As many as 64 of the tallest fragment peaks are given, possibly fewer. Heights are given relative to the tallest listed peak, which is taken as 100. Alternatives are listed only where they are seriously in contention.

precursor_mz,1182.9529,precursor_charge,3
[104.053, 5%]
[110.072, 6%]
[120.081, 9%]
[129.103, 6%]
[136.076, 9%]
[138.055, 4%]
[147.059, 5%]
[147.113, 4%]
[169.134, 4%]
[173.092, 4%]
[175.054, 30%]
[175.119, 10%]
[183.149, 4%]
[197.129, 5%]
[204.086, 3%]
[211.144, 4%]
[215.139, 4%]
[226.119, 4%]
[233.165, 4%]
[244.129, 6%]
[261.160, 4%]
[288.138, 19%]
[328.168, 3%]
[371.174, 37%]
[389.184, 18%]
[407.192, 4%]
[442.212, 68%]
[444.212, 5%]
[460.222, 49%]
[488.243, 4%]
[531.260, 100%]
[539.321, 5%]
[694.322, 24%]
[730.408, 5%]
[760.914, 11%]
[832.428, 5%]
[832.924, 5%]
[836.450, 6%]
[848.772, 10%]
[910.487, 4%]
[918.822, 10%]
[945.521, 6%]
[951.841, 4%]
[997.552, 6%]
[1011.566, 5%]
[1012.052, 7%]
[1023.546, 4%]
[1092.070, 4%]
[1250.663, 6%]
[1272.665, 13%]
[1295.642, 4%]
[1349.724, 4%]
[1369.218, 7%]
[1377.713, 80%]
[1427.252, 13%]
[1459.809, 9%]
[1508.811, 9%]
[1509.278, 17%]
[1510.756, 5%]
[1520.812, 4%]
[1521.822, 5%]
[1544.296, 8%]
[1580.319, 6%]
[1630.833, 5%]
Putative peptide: (carb)-MITAAYVPLPTYHNLFPDSMTATQLLVPSRR
Est. probability: 90%
Next best: none
PTMs: carbamylation on the N-terminus
Molecular formula: C160H252N42O45S2
Calculated monoisotopic mass: 3545.8163 Da
Precursor mass error: +5.8 ppm
Cleavages seen: 13 of 30
From protein: RNA-binding protein 39 (RBM39, Q14498)
Protein positions: 500-530
Species: Homo sapiens
Observed mass: 3545.837 Da
Labelled peaks:
104.053	immonium M
110.072	immonium H
120.081	immonium F
136.076	immonium Y
147.059	a1
169.134	VP-CO internal
173.092	TA internal
175.054	b1
175.119	y1
183.149	PL-CO internal
197.129	VP internal
211.144	PL internal
215.139	IT internal
226.119	TAA-H2O internal
233.165	LF-CO internal
244.129	TAA internal
261.160	LF internal
288.138	b2
371.174	b3-H2O
389.184	b3
407.192	TAAY internal
442.212	b4-H2O
460.222	b4
531.260	b5
694.322	b6
730.408	y13++
836.450	y15++
1023.546	y18++
1092.070	y19++
1272.665	y22++
1369.218	y24-NH3++
1377.713	y24++
1427.252	y25++
1459.809	y13
1508.811	y26++
1544.296	y27++

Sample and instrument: Sample organism: Homo sapiens. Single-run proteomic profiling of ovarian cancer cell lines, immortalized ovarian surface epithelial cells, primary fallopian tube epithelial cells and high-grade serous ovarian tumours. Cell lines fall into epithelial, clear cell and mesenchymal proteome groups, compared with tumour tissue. Sample conditions: material: cell line; strain: KURAMOCHI. Protease used: trypsin. Fragmentation method: HCD.